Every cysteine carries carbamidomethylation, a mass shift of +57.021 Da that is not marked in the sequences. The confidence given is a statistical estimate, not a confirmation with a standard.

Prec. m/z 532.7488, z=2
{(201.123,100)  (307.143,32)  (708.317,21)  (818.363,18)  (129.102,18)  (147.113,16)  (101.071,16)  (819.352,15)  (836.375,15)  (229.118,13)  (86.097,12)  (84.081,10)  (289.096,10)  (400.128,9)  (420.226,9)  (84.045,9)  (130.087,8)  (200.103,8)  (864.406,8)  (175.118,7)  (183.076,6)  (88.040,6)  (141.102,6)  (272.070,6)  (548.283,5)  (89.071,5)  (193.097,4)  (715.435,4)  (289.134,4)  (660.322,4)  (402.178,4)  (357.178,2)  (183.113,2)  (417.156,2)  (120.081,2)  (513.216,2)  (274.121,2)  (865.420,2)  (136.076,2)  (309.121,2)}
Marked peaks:
  201.123 a2
  307.143 y2
  708.317 y5
  129.102 y1-H2O
  147.113 y1
  101.071 immonium Q
  819.352 y6-NH3
  836.375 y6
  229.118 b2
  86.097 immonium L/I
  84.081 immonium K-NH3
  289.096 int(QC)
  420.226 y3
  84.045 immonium Q-NH3
  130.087 y1-NH3
  88.040 a1
  548.283 y4
  289.134 y2-H2O
  402.178 int(IQC)
  357.178 b3
  417.156 int(QCQ)
  274.121 int(IC)
Possible peptides:
1. DIQCQICK | 99%
Elemental formula: C42H73N13O15S2 | Theoretical neutral mass: 1063.4791 Da | Species: Verticillium dahliae | Observed mass: 1063.483 Da

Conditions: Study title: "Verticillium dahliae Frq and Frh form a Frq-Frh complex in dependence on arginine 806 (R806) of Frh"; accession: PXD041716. The sample originates from Verticillium dahliae JR2. Conditions of this sample: strain: JR2; material: mycelium; medium: simulated xylem medium; time: 2 days; extract: GFP pull-down eluate. Cleaved with trypsin. Source instrument: Q Exactive HF. Fragment m/z values are singly charged equivalents where a charge could be assigned, and as recorded otherwise.